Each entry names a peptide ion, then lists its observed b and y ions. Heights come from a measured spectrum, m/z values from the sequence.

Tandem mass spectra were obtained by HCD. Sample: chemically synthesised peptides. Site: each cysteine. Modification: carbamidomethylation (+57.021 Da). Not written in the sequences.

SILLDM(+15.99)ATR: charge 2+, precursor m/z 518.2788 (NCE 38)
175.12 26 y1
201.12 100 b2
276.17 6 y2
314.21 24 b3
347.20 9 y3
361.68 5 y6++
418.22 5 y7++
494.24 28 y4
609.27 64 y5
722.35 57 y6
835.43 46 y7

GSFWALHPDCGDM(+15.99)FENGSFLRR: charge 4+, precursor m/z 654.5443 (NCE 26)
145.06 3 b2
175.12 4 y1
425.24 3 y7++
478.21 3 b4
606.26 10 y15+++
636.81 5 y10++
651.95 29 y16+++
689.64 14 y17+++
713.32 66 y18+++
775.35 100 y19+++
799.39 3 b7
802.85 5 y13++
824.37 23 y20+++
860.36 3 y14++
908.89 40 y15++
977.42 4 y16++
1387.64 2 y11

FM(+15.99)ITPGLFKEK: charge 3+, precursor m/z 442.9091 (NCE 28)
147.11 16 y1
276.16 19 y4++
295.11 24 b2
332.71 6 y5++
404.25 16 y3
408.20 9 b3
409.74 100 y7++
460.27 34 y8++
509.24 21 b4
516.81 22 y9++
551.32 46 y4
590.33 20 y10++
663.32 13 b6
721.42 17 y6
818.48 52 y7
919.52 10 y8

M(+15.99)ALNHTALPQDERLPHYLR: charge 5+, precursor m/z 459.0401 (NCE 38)
175.12 100 y1
219.08 5 b2
288.20 43 y2
292.14 7 b5++
294.67 6 y4++
318.86 7 y7+++
343.19 8 y5++
361.87 38 y8+++
451.27 96 y3
475.25 49 y11+++
477.79 15 y7++
536.27 5 b14+++
542.31 81 y8++
570.31 5 y14+++
583.27 6 b5
588.33 27 y4
599.82 53 y9++
663.85 62 y10++
685.38 41 y5
712.38 82 y11++
768.92 9 y12++
798.46 10 y6
804.44 7 y13++